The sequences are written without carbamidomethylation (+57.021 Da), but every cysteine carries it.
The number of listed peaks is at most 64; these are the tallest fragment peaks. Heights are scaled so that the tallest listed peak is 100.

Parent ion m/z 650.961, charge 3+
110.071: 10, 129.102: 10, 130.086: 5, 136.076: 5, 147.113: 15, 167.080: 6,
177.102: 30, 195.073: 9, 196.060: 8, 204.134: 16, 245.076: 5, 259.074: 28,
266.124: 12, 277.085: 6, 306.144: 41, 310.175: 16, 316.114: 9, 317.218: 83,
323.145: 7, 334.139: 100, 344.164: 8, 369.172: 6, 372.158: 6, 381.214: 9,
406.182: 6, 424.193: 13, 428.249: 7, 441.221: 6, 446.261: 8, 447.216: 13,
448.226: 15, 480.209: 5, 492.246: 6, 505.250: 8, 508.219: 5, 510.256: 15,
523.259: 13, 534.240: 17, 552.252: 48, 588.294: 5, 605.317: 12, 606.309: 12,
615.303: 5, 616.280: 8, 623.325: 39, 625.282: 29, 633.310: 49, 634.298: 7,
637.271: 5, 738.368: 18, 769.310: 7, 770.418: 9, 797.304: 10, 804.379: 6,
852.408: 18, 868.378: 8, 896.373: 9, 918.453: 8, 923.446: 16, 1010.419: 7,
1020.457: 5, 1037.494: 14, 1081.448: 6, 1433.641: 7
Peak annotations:
110.071,immonium H
129.102,y1-H2O
130.086,y1-NH3
136.076,immonium Y
147.113,y1
259.074,b2-H2O
277.085,b2
310.175,y2
316.114,int(DEA)
372.158,b3-H2O
381.214,y3
492.246,y4-H2O
510.256,y4
625.282,y5
637.271,b5-H2O
738.368,y6
797.304,b6-H2O
852.408,y7
896.373,b7-H2O
923.446,y8
1010.419,b8-H2O
1020.457,y9-NH3
1037.494,y9
1081.448,b9-H2O
1433.641,y12
Candidate: EM(ox)IQHCVNANIDEAYK
Estimated probability: 99%
Modified residues: oxidation on M2; Calculated mass: 1949.8611 Da; Matched intensity: 30%; Bond coverage: 11 of 15; Observed mass: 1949.861 Da; Order not fixed by the main ion series: E1-M2, I3-Q4, H5-V7

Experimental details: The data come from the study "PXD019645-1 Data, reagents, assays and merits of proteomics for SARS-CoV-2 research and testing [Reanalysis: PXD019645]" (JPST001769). Proteins were subjected to digestion with trypsin. Analysis was carried out on Orbitrap Fusion Lumos.